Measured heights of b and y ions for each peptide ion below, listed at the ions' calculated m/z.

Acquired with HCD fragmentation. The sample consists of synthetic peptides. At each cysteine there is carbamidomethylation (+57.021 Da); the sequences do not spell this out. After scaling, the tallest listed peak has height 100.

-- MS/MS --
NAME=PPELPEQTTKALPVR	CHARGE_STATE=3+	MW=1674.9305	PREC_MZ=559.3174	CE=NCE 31
mass/charge RA annotation
175.119 42 y1
186.124 1 y3 2+
195.113 6 b2
274.187 1 y2
324.155 8 b3
342.232 8 y6 2+
371.240 30 y3
392.756 6 y7 2+
437.239 21 b4
443.279 8 y8 2+
484.324 21 y4
507.309 11 y9 2+
555.361 60 y5
561.295 13 b10 2+
571.830 3 y10 2+
596.814 11 b11 2+
620.356 100 y11 2+
653.356 4 b12 2+
663.335 15 b6
676.898 41 y12 2+
683.456 24 y6
741.420 19 y13 2+
751.417 2 b14 2+
784.504 13 y7
789.946 55 y14 2+
791.393 9 b7
885.552 9 y8
892.441 5 b8
993.489 5 b9
1013.610 3 y9
1239.706 12 y11

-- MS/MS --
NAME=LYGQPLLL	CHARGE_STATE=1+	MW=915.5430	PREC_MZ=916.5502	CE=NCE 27
mass/charge RA annotation
245.186 8 y2
277.155 10 b2
334.176 2 b3
358.270 1 y3
455.323 100 y4
462.235 21 b4
559.287 7 b5
583.381 2 y5
640.403 2 y6
672.372 25 b6
785.456 39 b7
803.466 2 y7

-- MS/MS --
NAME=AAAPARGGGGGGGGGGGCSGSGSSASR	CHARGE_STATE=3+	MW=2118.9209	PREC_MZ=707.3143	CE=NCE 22
mass/charge RA annotation
143.081 20 b2
175.119 5 y1
214.119 28 b3
262.151 9 y2
333.188 7 y3
398.183 4 y9 2+
420.220 14 y4
469.234 3 b13 2+
478.199 20 y10 2+
497.744 11 b14 2+
506.709 12 y11 2+
526.255 16 b15 2+
535.220 16 y12 2+
538.310 5 b6
554.766 25 b16 2+
563.731 24 y13 2+
564.274 34 y6
583.276 24 b17 2+
592.241 20 y14 2+
620.752 13 y15 2+
651.306 21 y7
663.292 59 b18 2+
677.774 7 y17 2+
706.284 7 y18 2+
706.808 45 b19 2+
708.327 55 y8
734.795 5 y19 2+
735.319 22 b20 2+
766.395 4 b10
778.835 30 b21 2+
791.817 7 y21 2+
795.359 59 y9
807.345 9 b22 2+
823.417 5 b11
850.861 14 b23 2+
869.867 3 y22 2+
880.438 9 b12
894.377 5 b24 2+
929.896 8 b25 2+
937.460 12 b13
953.912 100 y24 2+
955.390 18 y10
973.412 7 b26 2+
989.431 24 y25 2+
994.481 13 b14
1012.411 14 y11
1051.503 12 b15
1069.433 11 y12
1108.524 8 b16
1126.454 4 y13
1165.546 8 b17
1183.476 3 y14
1325.576 3 b18

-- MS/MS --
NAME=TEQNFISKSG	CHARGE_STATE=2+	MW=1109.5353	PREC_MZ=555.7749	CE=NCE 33
mass/charge RA annotation
163.071 32 y2
231.098 77 b2
291.166 43 y3
359.156 23 b3
378.198 100 y4
473.199 16 b4
491.282 53 y5
620.267 23 b5
638.351 44 y6
752.394 45 y7
880.452 36 y8